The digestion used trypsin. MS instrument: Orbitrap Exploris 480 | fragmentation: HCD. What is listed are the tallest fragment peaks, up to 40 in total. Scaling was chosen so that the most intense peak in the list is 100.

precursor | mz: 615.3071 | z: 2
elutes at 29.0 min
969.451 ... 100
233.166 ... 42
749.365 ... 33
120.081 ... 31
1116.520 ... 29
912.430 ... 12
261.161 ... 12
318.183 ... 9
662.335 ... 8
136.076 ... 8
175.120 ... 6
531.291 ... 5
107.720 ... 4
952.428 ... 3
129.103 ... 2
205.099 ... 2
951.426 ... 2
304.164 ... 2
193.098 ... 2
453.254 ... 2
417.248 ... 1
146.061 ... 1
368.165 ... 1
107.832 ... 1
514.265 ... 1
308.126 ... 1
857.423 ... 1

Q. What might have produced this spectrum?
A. IFGYSMNIER [0.99]

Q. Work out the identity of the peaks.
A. y8 at 969.45; a2 at 233.17; y6 at 749.37; imm F at 120.08; y9 at 1116.52; y7 at 912.43; b2 at 261.16; b3 at 318.18; y5 at 662.34; imm Y at 136.08; y1 at 175.12; y4 at 531.29; y8-NH3 at 952.43; int. FG at 205.10; y2 at 304.16; y3 at 417.25; int. FGY at 368.17; y4-NH3 at 514.27; int. GYS at 308.13